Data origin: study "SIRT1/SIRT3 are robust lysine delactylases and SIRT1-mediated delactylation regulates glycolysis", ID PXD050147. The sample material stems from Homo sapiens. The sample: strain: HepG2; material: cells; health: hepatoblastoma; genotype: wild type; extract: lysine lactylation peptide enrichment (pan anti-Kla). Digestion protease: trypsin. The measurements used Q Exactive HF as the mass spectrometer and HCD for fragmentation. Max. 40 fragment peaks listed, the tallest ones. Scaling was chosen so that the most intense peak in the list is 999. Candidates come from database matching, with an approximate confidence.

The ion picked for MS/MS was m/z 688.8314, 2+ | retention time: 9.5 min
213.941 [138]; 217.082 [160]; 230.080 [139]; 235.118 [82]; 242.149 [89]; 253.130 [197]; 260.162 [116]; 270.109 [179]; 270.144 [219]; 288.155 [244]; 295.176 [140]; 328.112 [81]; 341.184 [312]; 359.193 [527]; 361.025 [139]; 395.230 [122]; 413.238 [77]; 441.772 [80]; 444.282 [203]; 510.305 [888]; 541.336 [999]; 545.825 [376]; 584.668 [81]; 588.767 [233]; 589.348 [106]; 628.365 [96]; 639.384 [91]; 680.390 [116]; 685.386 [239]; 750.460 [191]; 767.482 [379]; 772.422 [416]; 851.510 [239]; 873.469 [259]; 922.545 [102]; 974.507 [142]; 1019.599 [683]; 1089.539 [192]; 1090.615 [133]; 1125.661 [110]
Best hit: ASEDTTSGSPPK[+72.0211]K
Confidence in the match: 0.85
Close rivals: ASEDTTSGSPPKK[+72.0211] (prob. 0.05)
Molecular formula: C56H93N15O25; Monoisotopic mass: 1375.6467 Da; Precursor mass error: +1.1 ppm; Backbone bonds with an ion: 8 of 12; Organism: Homo sapiens; Order not fixed by the main ion series: A1-E3, P11-K13
Peak assignments (best match): 444.282 [y3], 541.336 [y4], 628.365 [y5], 685.386 [y6], 772.422 [y7], 873.469 [y8], 974.507 [y9], 1089.539 [y10], 270.109 [b3-H2O], 395.230 [int PPK[+72.0211]]